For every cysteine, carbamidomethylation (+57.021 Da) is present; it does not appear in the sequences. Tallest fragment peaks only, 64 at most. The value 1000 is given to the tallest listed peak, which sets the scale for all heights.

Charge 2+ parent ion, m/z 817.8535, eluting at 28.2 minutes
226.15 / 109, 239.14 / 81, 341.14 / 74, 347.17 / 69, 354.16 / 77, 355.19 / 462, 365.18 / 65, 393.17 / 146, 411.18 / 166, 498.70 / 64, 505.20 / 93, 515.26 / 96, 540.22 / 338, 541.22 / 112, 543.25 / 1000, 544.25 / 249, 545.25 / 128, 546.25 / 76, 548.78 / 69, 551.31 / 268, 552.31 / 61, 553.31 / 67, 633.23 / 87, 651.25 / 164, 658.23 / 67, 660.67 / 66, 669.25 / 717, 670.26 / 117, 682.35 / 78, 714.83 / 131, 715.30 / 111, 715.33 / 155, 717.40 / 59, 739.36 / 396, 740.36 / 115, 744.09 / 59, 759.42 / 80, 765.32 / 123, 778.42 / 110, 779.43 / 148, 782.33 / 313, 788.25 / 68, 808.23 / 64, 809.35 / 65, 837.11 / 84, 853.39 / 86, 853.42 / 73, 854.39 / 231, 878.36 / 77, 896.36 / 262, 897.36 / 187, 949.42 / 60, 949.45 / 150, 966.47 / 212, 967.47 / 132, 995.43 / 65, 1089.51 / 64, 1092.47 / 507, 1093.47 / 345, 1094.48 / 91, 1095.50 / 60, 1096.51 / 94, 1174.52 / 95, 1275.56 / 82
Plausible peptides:
- GMPQEPVNIEEGDGY [0.99]
Chemical formula: C69H103N17O27S; Intensity explained: 61%; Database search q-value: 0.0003; Measured neutral mass: 1633.692 Da; Termini: one end was not made by the enzyme
Peak assignments:
y2 239.14
y3 354.16
y4 411.18
y5 540.22
y6 669.25
y7 782.33
y8 896.36
y9 995.43
y10 1092.47
b5 543.25
b7 739.36
b8 853.39
b9 966.47
b10 1095.50
y4-18 393.17
y6-18 651.25
y8-18 878.36
b9-17 949.45
a5 515.26
y5 isotope 541.22
b5 isotope 544.25
y6 isotope 670.26
b7 isotope 740.36
y8 isotope 897.36
b9 isotope 967.47
y10 isotope 1093.47

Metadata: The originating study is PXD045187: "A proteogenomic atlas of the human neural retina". Sampled organism(s): Homo sapiens. Conditions of this sample: material: neural retina; clinical group: healthy (no visual impairment). Protein cleavage by chymotrypsin. The data come from timsTOF Pro 2. Fragment masses are of low resolution, good to about 0.5 m/z.